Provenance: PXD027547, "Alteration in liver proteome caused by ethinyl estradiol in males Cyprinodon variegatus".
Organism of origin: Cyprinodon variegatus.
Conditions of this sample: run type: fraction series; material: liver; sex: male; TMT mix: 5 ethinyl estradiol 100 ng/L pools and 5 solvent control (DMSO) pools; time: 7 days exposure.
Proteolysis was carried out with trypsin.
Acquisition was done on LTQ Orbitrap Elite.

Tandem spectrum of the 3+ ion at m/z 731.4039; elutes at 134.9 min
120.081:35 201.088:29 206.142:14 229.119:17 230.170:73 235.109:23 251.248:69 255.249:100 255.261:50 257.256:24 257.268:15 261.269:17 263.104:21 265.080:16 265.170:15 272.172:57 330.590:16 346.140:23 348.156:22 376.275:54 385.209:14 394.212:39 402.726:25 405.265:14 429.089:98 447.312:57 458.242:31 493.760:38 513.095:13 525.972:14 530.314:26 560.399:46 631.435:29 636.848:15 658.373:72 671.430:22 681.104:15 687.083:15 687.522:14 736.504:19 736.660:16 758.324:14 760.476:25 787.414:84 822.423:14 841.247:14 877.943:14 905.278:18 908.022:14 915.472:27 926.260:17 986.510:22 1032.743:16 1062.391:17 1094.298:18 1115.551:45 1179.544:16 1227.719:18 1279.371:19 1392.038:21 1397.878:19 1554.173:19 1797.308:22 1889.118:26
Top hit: [TMT6plex]-AQTQEQAEFAVEALAK[TMT6plex]
Confidence: very high
Elemental formula: C91[13C]8H160N22[15N]2O31
Mass error: +0.4 ppm
Cleavages seen: 11 of 15
Protein match: Myosin-9 (A0A3Q2DV74)
Position in protein: 405-420
Taxon: Cyprinodon variegatus
Annotated peaks:
787.414 → b5
230.170 → intact tag
658.373 → b4
447.312 → y2
376.275 → y1
560.399 → y3
1115.551 → b8
120.081 → Imm-F
631.435 → y4
915.472 → b6
530.314 → b3
760.476 → y5
348.156 → int(AEF)
986.510 → b7
385.209 → int(EALA)